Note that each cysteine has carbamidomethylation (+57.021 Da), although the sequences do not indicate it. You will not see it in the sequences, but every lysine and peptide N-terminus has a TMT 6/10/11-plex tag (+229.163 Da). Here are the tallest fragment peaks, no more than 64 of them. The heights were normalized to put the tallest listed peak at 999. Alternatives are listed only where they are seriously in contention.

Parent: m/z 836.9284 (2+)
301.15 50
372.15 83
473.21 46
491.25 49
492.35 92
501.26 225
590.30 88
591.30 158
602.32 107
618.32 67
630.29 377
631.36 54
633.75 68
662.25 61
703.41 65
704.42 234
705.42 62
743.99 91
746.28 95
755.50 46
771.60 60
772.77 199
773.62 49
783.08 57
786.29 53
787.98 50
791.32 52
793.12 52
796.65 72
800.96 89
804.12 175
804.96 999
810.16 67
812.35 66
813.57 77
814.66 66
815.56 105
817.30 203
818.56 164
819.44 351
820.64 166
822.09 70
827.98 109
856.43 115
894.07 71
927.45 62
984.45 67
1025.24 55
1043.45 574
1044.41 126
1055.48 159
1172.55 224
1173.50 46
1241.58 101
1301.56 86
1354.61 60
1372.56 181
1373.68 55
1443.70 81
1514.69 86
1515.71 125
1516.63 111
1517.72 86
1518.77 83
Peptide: AAEEPEAGAWLGSR, probability 99%
Modified residues: only the fixed ones
Formula: C70[13C]4H114N19[15N]O24
Theoretical neutral mass: 1671.8419 Da
Mass error: +0.2 ppm
Explained intensity: 39%
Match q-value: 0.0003
Source protein: Vesicle transport protein SFT2C (Sft2d3, Q9CSV6)
Measured neutral mass: 1671.842 Da
Order not shown by the fragments: P5-E6, L11-R14
Marked peaks: 372.15 (b2), 473.21 (a3), 501.26 (b3), 602.32 (a4), 618.32 (y5), 630.29 (b4), 631.36 (b4 iso1), 746.28 (y7), 817.30 (y8), 827.98 (parent-H2O 2+), 856.43 (b6), 927.45 (b7), 984.45 (b8), 1043.45 (y10), 1044.41 (y10 iso1), 1055.48 (b9), 1172.55 (y11), 1173.50 (y11 iso1), 1241.58 (b10), 1301.56 (y12), 1372.56 (y13), 1373.68 (y13 iso1)

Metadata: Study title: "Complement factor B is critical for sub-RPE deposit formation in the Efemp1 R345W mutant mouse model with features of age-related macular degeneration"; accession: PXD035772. The sample originates from Mus musculus. Proteolytic enzyme: trypsin. The measurements used Orbitrap Fusion Lumos as the mass spectrometer and CID for fragmentation. Low-resolution MS/MS; allow 0.5 m/z on fragment masses.